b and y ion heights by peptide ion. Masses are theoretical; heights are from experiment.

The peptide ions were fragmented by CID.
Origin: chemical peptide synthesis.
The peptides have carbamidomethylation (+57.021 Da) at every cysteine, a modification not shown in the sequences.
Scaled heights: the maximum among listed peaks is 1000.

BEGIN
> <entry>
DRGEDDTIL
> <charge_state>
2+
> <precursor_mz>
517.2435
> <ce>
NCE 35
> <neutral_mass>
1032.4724
MZ	Height	label
229.603	260	b4++
245.186	60	y2
272.135	30	b2
329.157	10	b3
344.630	380	b6++
346.234	190	y3
395.154	90	b7++
451.696	850	b8++
459.730	1000	y8++
573.226	30	b5
576.288	230	y5
688.253	300	b6
789.301	440	b7
902.385	620	b8
918.453	30	y8
END

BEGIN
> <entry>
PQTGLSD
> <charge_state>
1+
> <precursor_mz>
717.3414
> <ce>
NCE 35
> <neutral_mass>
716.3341
MZ	Height	label
221.077	50	y2
226.119	310	b2
327.166	400	b3
334.161	60	y3
384.188	170	b4
391.182	10	y4
492.230	1000	y5
497.272	970	b5
584.304	510	b6
620.289	80	y6
END

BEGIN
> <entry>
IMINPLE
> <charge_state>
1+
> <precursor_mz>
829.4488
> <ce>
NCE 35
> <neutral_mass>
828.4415
MZ	Height	label
245.132	70	b2
261.145	50	y2
358.197	920	y3
472.240	1000	y4
569.312	290	b5
585.324	270	y5
682.396	730	b6
716.365	110	y6
END

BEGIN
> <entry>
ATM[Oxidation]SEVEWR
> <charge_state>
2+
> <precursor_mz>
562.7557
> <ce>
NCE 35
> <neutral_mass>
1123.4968
MZ	Height	label
173.092	16	b2
175.119	113	y1
320.127	65	b3
361.198	452	y2
407.159	48	b4
476.713	1000	y7++
490.241	436	y3
527.237	226	y8++
536.202	258	b5
589.309	581	y4
635.271	145	b6
718.352	161	y5
764.313	129	b7
805.384	564	y6
950.392	113	b8
952.419	177	y7
END

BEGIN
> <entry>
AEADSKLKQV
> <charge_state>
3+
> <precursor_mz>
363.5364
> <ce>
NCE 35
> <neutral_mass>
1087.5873
MZ	Height	label
201.087	190	b2
272.124	10	b3
351.729	480	y6++
387.151	120	b4
409.243	30	y7++
444.761	1000	y8++
487.324	20	y4
509.282	120	y9++
END